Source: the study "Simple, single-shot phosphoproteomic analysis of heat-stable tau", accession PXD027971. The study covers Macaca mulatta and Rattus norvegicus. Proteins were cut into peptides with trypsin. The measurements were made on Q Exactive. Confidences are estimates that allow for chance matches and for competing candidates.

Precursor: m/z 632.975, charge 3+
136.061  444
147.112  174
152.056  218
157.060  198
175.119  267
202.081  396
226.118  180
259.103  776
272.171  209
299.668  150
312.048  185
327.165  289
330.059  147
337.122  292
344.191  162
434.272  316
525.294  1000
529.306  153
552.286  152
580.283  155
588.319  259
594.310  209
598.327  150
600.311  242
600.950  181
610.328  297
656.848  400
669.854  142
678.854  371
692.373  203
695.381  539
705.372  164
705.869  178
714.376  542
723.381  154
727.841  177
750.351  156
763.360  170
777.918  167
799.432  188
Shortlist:
1) SNGLAHTS(ph)PTRPTPQPR (favoured)
2) SNGLAHT(ph)SPTRPTPQPR (outside chance)
These differ only in where the modification sits.
Observed mass: 1895.903 Da
Labelled peaks (top candidate): y9²⁺ at 525.294, b3 at 259.103, y13-H3PO4²⁺ at 714.376, y6 at 695.381, b2 at 202.081, y12-H3PO4²⁺ at 678.854, y11-H3PO4²⁺ at 610.328, internal TPQ at 327.165, y1 at 175.119, p-H3PO4³⁺ at 600.311, y2 at 272.171, y15-H3PO4²⁺ at 799.432, internal PQ at 226.118, y12²⁺ at 727.841, y13²⁺ at 763.360, b8-H3PO4 at 750.351, b6 at 580.283, a6 at 552.286, y5²⁺ at 299.668, y5 at 598.327